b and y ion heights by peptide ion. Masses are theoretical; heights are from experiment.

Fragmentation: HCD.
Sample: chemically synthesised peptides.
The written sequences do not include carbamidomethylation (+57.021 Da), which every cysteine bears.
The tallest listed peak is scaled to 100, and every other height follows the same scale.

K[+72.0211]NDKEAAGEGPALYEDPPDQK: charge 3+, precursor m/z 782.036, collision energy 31
147.11; 9 "y1"
244.13; 1 "y4++"
275.17; 8 "y2"
292.66; 1 "y5++"
315.17; 2 "b2"
379.69; 1 "b6++"
390.20; 1 "y3"
414.69; 1 "y7++"
415.21; 3 "b7++"
430.19; 3 "b3"
443.72; 1 "b8++"
487.25; 4 "y4"
536.75; 4 "b10++"
558.29; 2 "b4"
584.30; 100 "y5"
588.28; 1 "y10++"
620.79; 4 "b12++"
636.81; 2 "y11++"
665.32; 1 "y12++"
677.34; 1 "b13++"
687.33; 10 "b5"
699.33; 7 "y6"
758.35; 7 "y14++"
758.37; 7 "b6"
828.37; 6 "y7"
829.39; 9 "y16++"
829.41; 9 "b7"
886.43; 6 "b8"
991.44; 19 "y8"
1015.47; 7 "b9"
1015.47; 7 "y19++"
1035.47; 1 "b19++"
1072.49; 12 "b10"
1072.49; 12 "y20++"
1104.52; 4 "y9"
1175.56; 4 "y10"
1240.58; 9 "b12"
1272.61; 1 "y11"
1329.63; 1 "y12"

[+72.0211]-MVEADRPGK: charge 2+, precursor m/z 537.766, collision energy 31
147.11; 100 "y1"
204.07; 10 "b1"
204.13; 8 "y2"
301.19; 7 "y3"
303.14; 10 "b2"
322.18; 4 "y6++"
386.70; 1 "y7++"
432.18; 2 "b3"
436.24; 4 "y8++"
457.29; 4 "y4"
572.32; 7 "y5"
643.35; 18 "y6"
772.39; 29 "y7"
774.35; 2 "b6"
871.46; 6 "y8"

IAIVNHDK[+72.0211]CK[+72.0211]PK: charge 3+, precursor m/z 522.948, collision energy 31
147.11; 18 "y1"
185.13; 100 "b2"
244.17; 74 "y2"
298.21; 2 "b3"
444.28; 13 "y3"
635.32; 1 "y9++"
710.87; 3 "b11++"
1269.63; 1 "y9"

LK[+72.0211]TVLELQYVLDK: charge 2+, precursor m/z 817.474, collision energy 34
147.11; 23 "y1"
262.14; 28 "y2"
314.21; 100 "b2"
375.22; 40 "y3"
415.26; 53 "b3"
474.29; 32 "y4"
504.27; 8 "y8++"
514.32; 9 "b4"
627.41; 3 "b5"
637.36; 38 "y5"
756.45; 4 "b6"
765.41; 20 "y6"
878.50; 37 "y7"
997.59; 3 "b8"
1007.54; 42 "y8"
1120.62; 69 "y9"
1219.69; 39 "y10"
1320.74; 94 "y11"
1520.86; 2 "y12"

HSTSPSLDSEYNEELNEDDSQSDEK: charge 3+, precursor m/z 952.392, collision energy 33
147.11; 14 "y1"
225.10; 27 "b2"
276.16; 25 "y2"
391.18; 24 "y3"
413.18; 35 "b4"
478.21; 51 "y4"
597.26; 21 "b6"
606.27; 15 "y5"
693.30; 45 "y6"
710.35; 27 "b7"
724.30; 31 "b13++"
808.33; 42 "y7"
825.37; 58 "b8"
912.41; 11 "b9"
923.36; 62 "y8"
1041.45; 93 "b10"
1052.40; 53 "y9"
1166.44; 100 "y10"
1204.51; 45 "b11"
1279.53; 43 "y11"
1318.55; 31 "b12"
1408.57; 31 "y12"
1576.64; 45 "b14"

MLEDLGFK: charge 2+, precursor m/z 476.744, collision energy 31
147.11; 53 "y1"
245.13; 26 "b2"
294.18; 21 "y2"
351.20; 20 "y3"
374.17; 1 "b3"
411.22; 1 "y7++"
464.29; 46 "y4"
489.20; 3 "b4"
579.31; 29 "y5"
659.31; 1 "b6"
708.36; 100 "y6"
821.44; 64 "y7"

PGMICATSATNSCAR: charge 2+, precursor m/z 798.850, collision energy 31
155.08; 54 "b2"
175.12; 96 "y1"
246.16; 3 "y2"
286.12; 100 "b3"
399.21; 24 "b4"
493.22; 7 "y4"
630.27; 78 "b6"
708.31; 94 "y6"
731.32; 1 "b7"
779.35; 7 "y7"
866.38; 42 "y8"
967.43; 58 "y9"
1038.46; 42 "y10"
1198.49; 66 "y11"
1311.58; 28 "y12"
1499.64; 3 "y14"

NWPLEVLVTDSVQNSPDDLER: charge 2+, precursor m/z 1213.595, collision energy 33
175.12; 49 "y1"
301.13; 20 "b2"
398.18; 19 "b3"
417.25; 44 "y3"
532.27; 38 "y4"
640.31; 16 "b5"
739.38; 12 "b6"
744.35; 27 "y6"
831.38; 25 "y7"
852.46; 12 "b7"
945.43; 11 "y8"
1073.49; 24 "y9"
1172.55; 17 "y10"
1259.59; 61 "y11"
1374.61; 49 "y12"
1475.66; 100 "y13"
1574.73; 56 "y14"
1687.81; 57 "y15"
1786.88; 22 "y16"
1915.92; 17 "y17"